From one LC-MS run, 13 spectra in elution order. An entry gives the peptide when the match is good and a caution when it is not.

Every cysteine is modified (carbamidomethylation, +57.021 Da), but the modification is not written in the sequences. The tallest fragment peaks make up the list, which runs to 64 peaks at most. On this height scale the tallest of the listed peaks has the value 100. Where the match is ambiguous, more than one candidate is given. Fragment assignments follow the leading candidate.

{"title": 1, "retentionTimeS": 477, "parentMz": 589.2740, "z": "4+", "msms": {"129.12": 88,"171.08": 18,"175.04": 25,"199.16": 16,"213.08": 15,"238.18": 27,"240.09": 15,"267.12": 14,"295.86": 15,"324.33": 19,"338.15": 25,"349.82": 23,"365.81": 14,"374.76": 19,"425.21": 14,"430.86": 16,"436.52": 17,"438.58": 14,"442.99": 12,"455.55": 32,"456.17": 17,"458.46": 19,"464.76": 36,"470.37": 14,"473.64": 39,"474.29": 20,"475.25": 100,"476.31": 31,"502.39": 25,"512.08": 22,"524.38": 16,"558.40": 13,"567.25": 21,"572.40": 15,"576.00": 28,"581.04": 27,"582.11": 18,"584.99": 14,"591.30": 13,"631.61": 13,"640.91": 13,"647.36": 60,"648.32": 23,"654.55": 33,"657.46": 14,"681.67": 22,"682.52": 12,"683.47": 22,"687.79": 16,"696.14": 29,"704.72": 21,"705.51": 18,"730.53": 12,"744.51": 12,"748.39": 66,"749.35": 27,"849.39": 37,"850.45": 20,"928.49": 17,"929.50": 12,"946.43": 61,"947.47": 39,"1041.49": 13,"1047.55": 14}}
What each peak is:
m/z 175.04: y1+ +R
m/z 338.15: y2+ +Y
m/z 475.25: y3+ +H
m/z 238.18: y3++
m/z 647.36: y5+ +GN(+0.98)
m/z 324.33: y5++
m/z 748.39: y6+ +T
m/z 374.76: y6++
m/z 849.39: y7+ +T
m/z 425.21: y7++
m/z 946.43: y8+ +P
m/z 473.64: y8++
m/z 1047.55: y9+ +T
m/z 524.38: y9++
m/z 657.46: y11++ +HE
m/z 464.76: b8++
m/z 1041.49: b9+ +L
m/z 654.55: b11++ +HE
m/z 744.51: b13-H2O++
m/z 928.49: b8+ or y8-H2O+
m/z 584.99: parent-H2O++++
m/z 476.31: y3+ isotope
m/z 648.32: y5+ isotope
m/z 749.35: y6+ isotope
m/z 850.45: y7+ isotope
m/z 947.47: y8+ isotope
Peptide call: KEEDSHTTLHETPTTGN(+0.98)HYR, probability 98%
PTMs: deamidation on N17
Calculated monoisotopic mass: 2353.0571 Da
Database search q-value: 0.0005
Protein match: Phospholipid phosphatase 1 (PLPP1, P60588)
Neutral mass: 2353.067 Da

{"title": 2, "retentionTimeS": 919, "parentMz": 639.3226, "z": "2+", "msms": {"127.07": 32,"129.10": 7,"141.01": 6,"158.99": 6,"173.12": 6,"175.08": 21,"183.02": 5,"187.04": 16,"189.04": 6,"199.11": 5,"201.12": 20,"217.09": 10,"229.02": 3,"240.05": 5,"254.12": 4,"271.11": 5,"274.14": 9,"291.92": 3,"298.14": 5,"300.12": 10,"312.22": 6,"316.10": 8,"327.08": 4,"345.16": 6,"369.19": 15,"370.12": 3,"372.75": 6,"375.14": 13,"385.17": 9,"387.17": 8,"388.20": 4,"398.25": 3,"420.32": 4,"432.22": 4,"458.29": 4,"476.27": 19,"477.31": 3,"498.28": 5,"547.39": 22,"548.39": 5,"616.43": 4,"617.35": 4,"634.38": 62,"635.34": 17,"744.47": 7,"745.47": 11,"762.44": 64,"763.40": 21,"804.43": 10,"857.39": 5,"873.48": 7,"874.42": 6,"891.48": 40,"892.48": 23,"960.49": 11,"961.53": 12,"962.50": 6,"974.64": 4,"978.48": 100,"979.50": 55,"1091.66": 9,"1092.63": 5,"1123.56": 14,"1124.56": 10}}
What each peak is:
m/z 175.08: y1+ +R
m/z 274.14: y2+ +V
m/z 375.14: y3+ +T
m/z 476.27: y4+ +T
m/z 547.39: y5+ +A
m/z 634.38: y6+ +S
m/z 762.44: y7+ +Q
m/z 891.48: y8+ +E
m/z 978.48: y9+ +S
m/z 1091.66: y10+ +I
m/z 187.04: b2+ +AN(+0.98)
m/z 300.12: b3+ +I
m/z 387.17: b4+ +S
m/z 458.29: y4-H2O+
m/z 744.47: y7-H2O+
m/z 745.47: y7-NH3+
m/z 873.48: y8-H2O+
m/z 960.49: y9-H2O+
m/z 961.53: y9-NH3+
m/z 369.19: b4-H2O+
m/z 498.28: b5-H2O+
m/z 158.99: a2+
m/z 477.31: y4+ isotope
m/z 548.39: y5+ isotope
m/z 635.34: y6+ isotope
m/z 763.40: y7+ isotope
m/z 892.48: y8+ isotope
m/z 962.50: y9-NH3+ isotope
m/z 979.50: y9+ isotope
m/z 1092.63: y10+ isotope
Peptide call: AN(+0.98)ISEQSATTVR, probability 98%
PTMs: deamidation on N2
Calculated monoisotopic mass: 1276.6259 Da
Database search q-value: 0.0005
Neutral mass: 1276.631 Da

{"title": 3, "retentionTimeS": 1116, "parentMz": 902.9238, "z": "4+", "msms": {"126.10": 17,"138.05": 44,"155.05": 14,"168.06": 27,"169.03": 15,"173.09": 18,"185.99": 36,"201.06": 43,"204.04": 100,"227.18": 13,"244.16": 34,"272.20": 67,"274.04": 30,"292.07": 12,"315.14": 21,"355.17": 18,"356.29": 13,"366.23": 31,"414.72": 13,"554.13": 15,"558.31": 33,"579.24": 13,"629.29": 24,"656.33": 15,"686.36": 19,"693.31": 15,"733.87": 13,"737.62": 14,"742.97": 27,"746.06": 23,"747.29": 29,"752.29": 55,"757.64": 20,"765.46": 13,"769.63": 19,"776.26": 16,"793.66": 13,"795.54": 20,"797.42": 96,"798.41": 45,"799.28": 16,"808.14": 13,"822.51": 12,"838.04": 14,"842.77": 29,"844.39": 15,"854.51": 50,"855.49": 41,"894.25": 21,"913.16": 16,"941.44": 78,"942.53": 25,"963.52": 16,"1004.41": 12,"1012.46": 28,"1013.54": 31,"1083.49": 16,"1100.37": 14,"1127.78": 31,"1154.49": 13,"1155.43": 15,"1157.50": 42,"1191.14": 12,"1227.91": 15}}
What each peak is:
m/z 244.16: y2+ +PK
m/z 558.31: y6+
m/z 629.29: y7+ +A
m/z 797.42: y9+ +PA
m/z 854.51: y10+ +G
m/z 941.44: y11+ +S
m/z 1012.46: y12+ +A
m/z 1083.49: y13+ +A
m/z 1154.49: y14+ +A
m/z 1191.14: y25++
m/z 201.06: b2+ +AE
m/z 656.33: b6+
m/z 742.97: b14++
m/z 1127.78: b21++
m/z 752.29: b21+++
m/z 227.18: y2-NH3+
m/z 173.09: a2+
m/z 315.14: y3+ or y7++
m/z 963.52: y21++ or b18++
m/z 798.41: y9+ isotope
m/z 942.53: y11+ isotope
Peptide call: AEPEQTEGAEGKQETPKDAEQEAAAASGPAAGGEAPK isolated at M+1, probability 90%
PTMs: none
Calculated monoisotopic mass: 3606.6558 Da
Protein match: Brain abundant membrane attached signal protein 1 (BASP1, A0A8D0PSH7)
Neutral mass: 3607.666 Da (M+1 peak)

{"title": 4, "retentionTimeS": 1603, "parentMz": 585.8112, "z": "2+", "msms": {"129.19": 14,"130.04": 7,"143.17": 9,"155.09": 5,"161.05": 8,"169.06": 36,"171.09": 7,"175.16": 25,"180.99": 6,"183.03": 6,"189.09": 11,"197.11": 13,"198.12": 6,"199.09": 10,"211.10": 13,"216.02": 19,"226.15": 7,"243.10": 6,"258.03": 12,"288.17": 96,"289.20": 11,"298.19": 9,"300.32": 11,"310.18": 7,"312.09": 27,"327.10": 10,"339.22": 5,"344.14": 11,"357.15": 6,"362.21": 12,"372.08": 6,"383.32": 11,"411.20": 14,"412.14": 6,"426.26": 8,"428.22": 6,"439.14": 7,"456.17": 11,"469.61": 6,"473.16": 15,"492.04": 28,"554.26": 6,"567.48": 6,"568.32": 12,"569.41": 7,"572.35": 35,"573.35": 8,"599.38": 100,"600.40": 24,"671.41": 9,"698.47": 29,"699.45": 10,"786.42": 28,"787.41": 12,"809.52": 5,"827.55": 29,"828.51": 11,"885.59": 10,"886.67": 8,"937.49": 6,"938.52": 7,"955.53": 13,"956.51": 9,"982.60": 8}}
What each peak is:
m/z 175.16: y1+ +R
m/z 288.17: y2+ +I
m/z 599.38: y5+ +PVN(+0.98)
m/z 300.32: y5++
m/z 698.47: y6+ +V
m/z 827.55: y7+ +E
m/z 955.53: y8+ +Q
m/z 216.02: b2+ +TN
m/z 344.14: b3+ +Q
m/z 473.16: b4+ +E
m/z 572.35: b5+ +V
m/z 809.52: y7-H2O+
m/z 937.49: y8-H2O+
m/z 938.52: y8-NH3+
m/z 199.09: b2-NH3+
m/z 327.10: b3-NH3+
m/z 456.17: b4-NH3+
m/z 554.26: b5-H2O+
m/z 573.35: b5+ isotope
m/z 600.40: y5+ isotope
m/z 699.45: y6+ isotope
m/z 828.51: y7+ isotope
m/z 956.51: y8+ isotope
Peptide call: TNQEVPVN(+0.98)IR, probability 98%
PTMs: deamidation on N8
Calculated monoisotopic mass: 1169.6041 Da
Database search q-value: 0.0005
Neutral mass: 1169.608 Da

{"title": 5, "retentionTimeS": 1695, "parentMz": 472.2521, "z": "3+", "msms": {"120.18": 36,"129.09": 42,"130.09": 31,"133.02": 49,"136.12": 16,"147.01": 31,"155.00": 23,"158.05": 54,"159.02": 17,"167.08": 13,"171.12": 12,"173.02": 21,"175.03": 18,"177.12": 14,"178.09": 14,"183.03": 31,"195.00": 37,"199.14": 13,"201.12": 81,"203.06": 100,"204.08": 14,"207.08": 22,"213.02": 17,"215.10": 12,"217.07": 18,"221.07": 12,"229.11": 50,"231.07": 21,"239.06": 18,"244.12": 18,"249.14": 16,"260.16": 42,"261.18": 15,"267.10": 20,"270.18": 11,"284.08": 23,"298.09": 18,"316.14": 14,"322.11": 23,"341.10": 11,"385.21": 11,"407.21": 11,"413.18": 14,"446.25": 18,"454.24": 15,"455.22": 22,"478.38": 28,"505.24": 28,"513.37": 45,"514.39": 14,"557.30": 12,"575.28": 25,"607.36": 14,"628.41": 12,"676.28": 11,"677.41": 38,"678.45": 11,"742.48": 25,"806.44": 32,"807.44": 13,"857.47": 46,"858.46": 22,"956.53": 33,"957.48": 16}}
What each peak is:
m/z 147.01: y1+ +K
m/z 244.12: y2+ +P
m/z 513.37: y4+ +LR
m/z 628.41: y5+ +N(+0.98)
m/z 742.48: y6+ +N
m/z 857.47: y7+ +D
m/z 956.53: y8+ +V
m/z 231.07: b2+ +MV
m/z 129.09: y1-H2O+
m/z 385.21: b7-H2O++
m/z 203.06: a2+
m/z 514.39: y4+ isotope
m/z 858.46: y7+ isotope
m/z 957.48: y8+ isotope
Peptide call: MVEVVDNN(+0.98)LRPK, probability 95%
PTMs: deamidation on N8
Calculated monoisotopic mass: 1413.7286 Da
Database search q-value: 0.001
Neutral mass: 1413.734 Da

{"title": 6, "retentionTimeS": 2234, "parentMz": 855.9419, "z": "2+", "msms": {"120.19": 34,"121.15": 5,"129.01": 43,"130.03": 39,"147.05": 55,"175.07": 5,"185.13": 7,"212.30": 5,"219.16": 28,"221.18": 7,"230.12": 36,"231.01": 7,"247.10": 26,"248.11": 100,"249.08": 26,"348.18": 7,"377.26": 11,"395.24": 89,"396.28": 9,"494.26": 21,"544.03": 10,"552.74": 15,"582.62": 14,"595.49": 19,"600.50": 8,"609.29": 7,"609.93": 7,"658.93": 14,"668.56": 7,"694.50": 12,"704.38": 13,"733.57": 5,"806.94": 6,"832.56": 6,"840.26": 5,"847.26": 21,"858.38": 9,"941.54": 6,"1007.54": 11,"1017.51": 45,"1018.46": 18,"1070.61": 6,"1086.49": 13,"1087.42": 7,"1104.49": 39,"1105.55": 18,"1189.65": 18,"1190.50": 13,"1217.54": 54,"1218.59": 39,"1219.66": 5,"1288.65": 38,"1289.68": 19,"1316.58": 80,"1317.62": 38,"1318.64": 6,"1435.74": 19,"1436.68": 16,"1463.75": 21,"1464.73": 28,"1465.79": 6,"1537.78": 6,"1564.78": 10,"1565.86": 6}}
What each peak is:
m/z 147.05: y1+ +K
m/z 248.11: y2+ +T
m/z 395.24: y3+ +F
m/z 494.26: y4+ +V
m/z 694.50: y6+ +SI
m/z 1007.54: y9+ +PTN(+0.98)
m/z 582.62: y10++ +R
m/z 668.56: y12++ +GN(+0.98)
m/z 1464.73: y13+ +E
m/z 247.10: b2+ +VF
m/z 704.38: b6+
m/z 1017.51: b9+ +PTN(+0.98)
m/z 1104.49: b10+ +S
m/z 552.74: b10++
m/z 1217.54: b11+ +I
m/z 609.29: b11++
m/z 1316.58: b12+ +V
m/z 658.93: b12++
m/z 1463.75: b13+ +F
m/z 1564.78: b14+ +T
m/z 129.01: y1-H2O+
m/z 377.26: y3-H2O+
m/z 1086.49: b10-H2O+
m/z 219.16: a2+
m/z 348.18: a3+
m/z 1435.74: a13+
m/z 120.19: imm(F)
m/z 396.28: y3+ isotope
m/z 1018.46: b9+ isotope
m/z 1105.55: b10+ isotope
m/z 1218.59: b11+ isotope
m/z 1317.62: b12+ isotope
m/z 1465.79: y13+ isotope
m/z 1565.86: b14+ isotope
Peptide call: VFEGN(+0.98)RPTN(+0.98)SIVFTK, probability 98%
PTMs: deamidation on N5 and deamidation on N9
Calculated monoisotopic mass: 1709.8625 Da
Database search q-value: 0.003
Neutral mass: 1709.869 Da

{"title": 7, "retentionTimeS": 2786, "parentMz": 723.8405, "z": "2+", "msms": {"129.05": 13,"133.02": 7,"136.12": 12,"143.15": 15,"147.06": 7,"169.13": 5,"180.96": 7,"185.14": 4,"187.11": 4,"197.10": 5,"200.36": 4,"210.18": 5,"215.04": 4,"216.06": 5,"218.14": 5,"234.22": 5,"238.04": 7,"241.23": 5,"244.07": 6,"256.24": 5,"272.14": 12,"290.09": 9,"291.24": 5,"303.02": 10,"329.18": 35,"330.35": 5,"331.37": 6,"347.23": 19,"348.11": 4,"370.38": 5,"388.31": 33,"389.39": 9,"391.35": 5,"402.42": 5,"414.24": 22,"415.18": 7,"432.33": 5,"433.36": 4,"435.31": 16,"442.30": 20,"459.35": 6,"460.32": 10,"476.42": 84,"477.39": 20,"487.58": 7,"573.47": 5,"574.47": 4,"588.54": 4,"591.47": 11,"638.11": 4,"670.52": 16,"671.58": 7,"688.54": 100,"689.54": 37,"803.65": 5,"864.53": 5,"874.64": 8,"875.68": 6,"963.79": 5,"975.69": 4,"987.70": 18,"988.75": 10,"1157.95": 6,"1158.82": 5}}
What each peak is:
m/z 476.42: y4+
m/z 591.47: y5+ +N(+0.98)
m/z 688.54: y6+ +P
m/z 803.65: y7+ +D
m/z 874.64: y8+ +A
m/z 987.70: y9+ +L
m/z 290.09: b2+ +EC
m/z 347.23: b3+ +G
m/z 460.32: b4+ +I
m/z 459.35: y4-NH3+
m/z 670.52: y6-H2O+
m/z 272.14: b2-H2O+
m/z 329.18: b3-H2O+
m/z 442.30: b4-H2O+
m/z 432.33: a4+
m/z 477.39: y4+ isotope
m/z 671.58: y6-H2O+ isotope
m/z 689.54: y6+ isotope
m/z 988.75: y9+ isotope
Peptide call: ECGILADPN(+0.98)GPFR, probability 98%
PTMs: deamidation on N9
Calculated monoisotopic mass: 1445.6609 Da
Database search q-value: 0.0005
Neutral mass: 1445.666 Da

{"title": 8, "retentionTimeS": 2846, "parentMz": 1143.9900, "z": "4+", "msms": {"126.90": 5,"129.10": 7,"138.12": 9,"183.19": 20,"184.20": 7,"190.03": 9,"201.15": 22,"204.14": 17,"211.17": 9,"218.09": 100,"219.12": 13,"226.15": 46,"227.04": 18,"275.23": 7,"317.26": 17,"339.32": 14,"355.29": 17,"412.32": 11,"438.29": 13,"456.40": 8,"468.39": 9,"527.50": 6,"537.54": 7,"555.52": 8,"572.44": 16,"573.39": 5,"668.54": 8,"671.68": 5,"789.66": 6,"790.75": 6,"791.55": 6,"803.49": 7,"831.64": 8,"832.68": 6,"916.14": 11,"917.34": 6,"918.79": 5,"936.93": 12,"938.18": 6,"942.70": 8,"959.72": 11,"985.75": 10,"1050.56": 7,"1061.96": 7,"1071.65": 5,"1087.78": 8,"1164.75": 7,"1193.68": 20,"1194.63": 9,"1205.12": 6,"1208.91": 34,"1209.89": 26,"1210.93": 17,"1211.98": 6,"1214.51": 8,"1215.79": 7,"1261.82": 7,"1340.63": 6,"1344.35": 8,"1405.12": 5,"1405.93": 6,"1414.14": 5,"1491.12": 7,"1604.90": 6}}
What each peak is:
m/z 204.14: y2+ +GK
m/z 275.23: y3+ +A
m/z 138.12: y3++
m/z 412.32: y4+ +H
m/z 572.44: y5+ +C
m/z 831.64: y7+ +CV
m/z 959.72: y8+ +Q
m/z 1215.79: y10+ +QQ
m/z 803.49: y13++ +DN(+0.98)C
m/z 1193.68: y20++
m/z 218.09: b2+ +GC
m/z 317.26: b3+ +V
m/z 527.50: b5+ +PI
m/z 201.15: b2-NH3+
m/z 190.03: a2+
m/z 573.39: y5+ isotope
Peptide call: GCVPIQECGCYHNGVYYEPEQTVLIDN(+0.98)CQQQCVCHAGK isolated at M+1, probability 60% or GCVPIQECGCYHN(+0.98)GVYYEPEQTVLIDN(+0.98)CQQQCVCHAGK, probability 15% or something unlisted, probability 25%
Neutral mass: 4571.931 Da (M+1 peak)

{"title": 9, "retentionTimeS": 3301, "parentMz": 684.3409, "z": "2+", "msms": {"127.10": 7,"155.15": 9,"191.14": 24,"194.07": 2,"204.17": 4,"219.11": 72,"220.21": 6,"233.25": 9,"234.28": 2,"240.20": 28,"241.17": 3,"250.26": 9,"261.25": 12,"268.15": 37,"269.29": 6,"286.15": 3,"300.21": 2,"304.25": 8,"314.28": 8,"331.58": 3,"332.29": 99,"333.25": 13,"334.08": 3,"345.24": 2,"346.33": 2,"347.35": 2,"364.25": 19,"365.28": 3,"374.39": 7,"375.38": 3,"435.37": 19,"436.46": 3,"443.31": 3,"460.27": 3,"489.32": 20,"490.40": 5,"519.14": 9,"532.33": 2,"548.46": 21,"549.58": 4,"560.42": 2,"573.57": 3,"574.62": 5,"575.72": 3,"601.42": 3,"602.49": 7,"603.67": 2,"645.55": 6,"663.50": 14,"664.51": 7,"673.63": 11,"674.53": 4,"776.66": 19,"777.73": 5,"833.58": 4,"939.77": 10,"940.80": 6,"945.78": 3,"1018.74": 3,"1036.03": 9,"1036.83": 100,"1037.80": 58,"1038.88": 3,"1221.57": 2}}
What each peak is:
m/z 204.17: y2+ +GK
m/z 364.25: y3+ +C
m/z 435.37: y4+ +A
m/z 548.46: y5+ +L
m/z 663.50: y6+ +N(+0.98)
m/z 776.66: y7+ +L
m/z 939.77: y8+ +Y
m/z 1036.83: y9+ +P
m/z 519.14: y9++
m/z 219.11: b2+ +M(+15.99)A
m/z 332.29: b3+ +I
m/z 1221.57: b11+
m/z 346.33: y3-H2O+
m/z 645.55: y6-H2O+
m/z 1018.74: y9-H2O+
m/z 314.28: b3-H2O+
m/z 574.62: b5-H2O+
m/z 191.14: a2+
m/z 304.25: a3+
m/z 365.28: y3+ isotope
m/z 436.46: y4+ isotope
m/z 549.58: y5+ isotope
m/z 664.51: y6+ isotope
m/z 777.73: y7+ isotope
m/z 940.80: y8+ isotope
m/z 1037.80: y9+ isotope
Peptide call: M(+15.99)AIPYLN(+0.98)LACGK, probability 98%
PTMs: oxidation on M1 and deamidation on N7
Calculated monoisotopic mass: 1366.6625 Da
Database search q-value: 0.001
Neutral mass: 1366.667 Da

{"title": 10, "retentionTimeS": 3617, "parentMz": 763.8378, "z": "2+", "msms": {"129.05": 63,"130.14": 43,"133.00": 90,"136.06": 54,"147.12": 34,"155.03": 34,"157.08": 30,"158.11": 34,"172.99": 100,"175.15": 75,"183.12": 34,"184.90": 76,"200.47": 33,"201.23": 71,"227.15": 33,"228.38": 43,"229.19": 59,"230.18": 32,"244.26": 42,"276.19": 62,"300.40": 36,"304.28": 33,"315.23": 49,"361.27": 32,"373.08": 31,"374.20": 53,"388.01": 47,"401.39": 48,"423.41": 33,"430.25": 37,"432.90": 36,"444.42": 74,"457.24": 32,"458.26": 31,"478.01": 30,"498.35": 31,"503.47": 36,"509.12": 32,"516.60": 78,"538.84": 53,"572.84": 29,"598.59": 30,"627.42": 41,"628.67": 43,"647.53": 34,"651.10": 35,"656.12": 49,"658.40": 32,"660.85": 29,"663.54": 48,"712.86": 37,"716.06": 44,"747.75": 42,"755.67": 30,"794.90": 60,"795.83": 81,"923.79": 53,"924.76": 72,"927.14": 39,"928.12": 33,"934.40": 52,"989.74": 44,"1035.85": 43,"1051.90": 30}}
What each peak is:
m/z 175.15: y1+ +R
m/z 401.39: y3+ +LL
m/z 516.60: y4+ +N(+0.98)
m/z 663.54: y5+ +F
m/z 923.79: y7+ +EM
m/z 1051.90: y8+ +Q
m/z 201.23: b2+ +AE
Peptide call: AEDCQEMFN(+0.98)LLR, probability 98%
PTMs: deamidation on N9
Calculated monoisotopic mass: 1525.6541 Da
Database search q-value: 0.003
Neutral mass: 1525.661 Da

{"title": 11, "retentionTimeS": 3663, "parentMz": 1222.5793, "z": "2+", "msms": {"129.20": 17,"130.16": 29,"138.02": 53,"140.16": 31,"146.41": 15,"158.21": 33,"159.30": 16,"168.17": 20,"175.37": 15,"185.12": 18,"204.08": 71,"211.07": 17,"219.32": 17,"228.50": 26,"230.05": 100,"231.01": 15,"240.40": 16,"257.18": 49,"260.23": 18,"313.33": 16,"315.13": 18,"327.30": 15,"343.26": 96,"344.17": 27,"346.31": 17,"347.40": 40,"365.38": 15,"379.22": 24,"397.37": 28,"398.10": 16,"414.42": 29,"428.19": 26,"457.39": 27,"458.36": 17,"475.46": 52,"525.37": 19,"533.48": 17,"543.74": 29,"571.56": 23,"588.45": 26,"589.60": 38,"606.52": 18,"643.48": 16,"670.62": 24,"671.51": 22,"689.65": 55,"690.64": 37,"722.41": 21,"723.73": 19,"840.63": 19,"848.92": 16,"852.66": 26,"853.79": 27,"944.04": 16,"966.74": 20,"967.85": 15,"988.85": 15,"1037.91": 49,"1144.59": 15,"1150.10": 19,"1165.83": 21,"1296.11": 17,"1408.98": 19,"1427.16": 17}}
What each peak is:
m/z 260.23: y2+ +LK
m/z 347.40: y3+ +S
m/z 475.46: y4+ +Q
m/z 588.45: y5+ +I
m/z 689.65: y6+ +T
m/z 852.66: y7+ +Y
m/z 966.74: y8+ +N
m/z 1037.91: y9+ +A
m/z 1165.83: y10+ +Q
m/z 230.05: b2+ +DN
m/z 343.26: b3+ +L
m/z 414.42: b4+ +A
m/z 670.62: b6+ +QQ
m/z 129.20: y1-H2O+
m/z 130.16: y1-NH3+
m/z 457.39: y4-H2O+
m/z 571.56: y5-NH3+
m/z 397.37: b4-NH3+
m/z 525.37: b5-NH3+
m/z 315.13: a3+
m/z 967.85: y8+ isotope
Peptide call: DNLAQQSFN(+0.98)MEQANYTIQSLK, probability 70% or DNLAQQSFNMEQ(+0.98)ANYTIQSLK, probability 5% or DNLAQ(+0.98)QSFNMEQANYTIQSLK, probability 5% or DNLAQQ(+0.98)SFNMEQANYTIQSLK, probability 5%
Neutral mass: 2443.144 Da

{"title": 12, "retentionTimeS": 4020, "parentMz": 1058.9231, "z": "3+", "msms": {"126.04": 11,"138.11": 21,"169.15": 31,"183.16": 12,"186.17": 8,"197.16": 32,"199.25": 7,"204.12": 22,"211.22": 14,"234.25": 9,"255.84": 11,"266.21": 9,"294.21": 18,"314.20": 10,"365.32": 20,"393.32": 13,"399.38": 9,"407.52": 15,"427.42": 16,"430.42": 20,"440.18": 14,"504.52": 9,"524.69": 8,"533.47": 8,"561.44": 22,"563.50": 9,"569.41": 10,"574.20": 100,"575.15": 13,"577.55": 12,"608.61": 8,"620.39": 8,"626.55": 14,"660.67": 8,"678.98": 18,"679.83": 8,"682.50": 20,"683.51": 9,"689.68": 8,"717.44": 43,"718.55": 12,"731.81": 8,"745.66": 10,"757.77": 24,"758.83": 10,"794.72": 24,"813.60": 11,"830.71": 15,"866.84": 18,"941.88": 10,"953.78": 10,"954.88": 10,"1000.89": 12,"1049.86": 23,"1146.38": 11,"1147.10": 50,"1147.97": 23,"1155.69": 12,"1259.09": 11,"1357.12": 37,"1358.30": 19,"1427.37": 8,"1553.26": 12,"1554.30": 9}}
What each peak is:
m/z 234.25: y2+ +SK
m/z 430.42: y4+ +PV
m/z 626.55: y6+ +PV
m/z 794.72: y8+ +PA
m/z 1049.86: y11+ +PSA
m/z 574.20: y12++ +P
m/z 1357.12: y14+ +PL
m/z 1553.26: y16+ +PV
m/z 199.25: b2+ +PT
m/z 427.42: b4+ +DI
m/z 524.69: b5+ +P
m/z 682.50: b7+ +SA
m/z 608.61: y6-H2O+
m/z 1000.89: y21-H2O++
m/z 399.38: a4+
m/z 314.20: b3+ or y6++
m/z 1147.10: y12+ or b24-H2O++
m/z 683.51: b7+ isotope
m/z 1358.30: y14+ isotope
m/z 1554.30: y16+ isotope
Peptide call: PTDIPSAPSPPPTPAPVPVPLPPSAPAPVPVSK, probability 90%
PTMs: none
Calculated monoisotopic mass: 3173.7376 Da
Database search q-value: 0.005
Neutral mass: 3173.747 Da

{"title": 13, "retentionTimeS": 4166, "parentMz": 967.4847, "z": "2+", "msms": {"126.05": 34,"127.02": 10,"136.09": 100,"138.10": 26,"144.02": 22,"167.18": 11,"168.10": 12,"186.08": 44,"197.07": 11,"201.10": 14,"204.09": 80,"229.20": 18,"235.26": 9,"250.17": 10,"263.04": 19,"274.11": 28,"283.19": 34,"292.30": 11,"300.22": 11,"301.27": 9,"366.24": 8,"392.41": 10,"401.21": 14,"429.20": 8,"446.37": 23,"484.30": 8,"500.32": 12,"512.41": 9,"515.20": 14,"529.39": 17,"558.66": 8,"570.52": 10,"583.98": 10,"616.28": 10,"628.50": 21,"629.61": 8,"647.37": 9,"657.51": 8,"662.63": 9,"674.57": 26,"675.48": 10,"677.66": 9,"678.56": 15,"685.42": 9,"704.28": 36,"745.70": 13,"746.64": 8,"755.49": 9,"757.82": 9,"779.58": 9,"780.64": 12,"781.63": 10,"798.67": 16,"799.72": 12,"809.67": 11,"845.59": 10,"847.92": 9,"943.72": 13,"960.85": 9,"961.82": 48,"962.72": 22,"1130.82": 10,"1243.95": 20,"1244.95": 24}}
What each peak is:
m/z 300.22: y3+ +AIP
m/z 429.20: y4+ +E
m/z 401.21: b4+
m/z 529.39: b5+ +Q
m/z 628.50: b6+ +V
m/z 685.42: b7+ +G
m/z 798.67: b8+ +L
m/z 961.82: b9+ +Y
m/z 1243.95: b12+ +PAN
m/z 512.41: b5-NH3+
m/z 780.64: b8-H2O+
m/z 943.72: b9-H2O+
m/z 657.51: a7+
m/z 229.20: b2+ or y2+
m/z 136.09: imm(Y)
m/z 629.61: b6+ isotope
m/z 962.72: b9+ isotope
Peptide call: LDN(+0.98)GQVGLYPANYVEAIP, probability 90%
PTMs: deamidation on N3
Calculated monoisotopic mass: 1932.9469 Da
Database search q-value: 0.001
Protein match: Protein kinase C and casein kinase substrate in neurons 2 (PACSIN2, A0A8D1S195)
Neutral mass: 1932.955 Da

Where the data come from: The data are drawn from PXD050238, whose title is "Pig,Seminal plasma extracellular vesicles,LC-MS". The sample was prepared from Sus scrofa domesticus. The sample: strain: Yorkshire; material: seminal plasma extracellular vesicles; extract: ultracentrifugation-isolated vesicles, urea lysis, FASP trypsin digest. For digestion, trypsin was used. Mass spectrometer Orbitrap Fusion, fragmentation HCD. Low-resolution MS/MS; allow 0.5 m/z on fragment masses.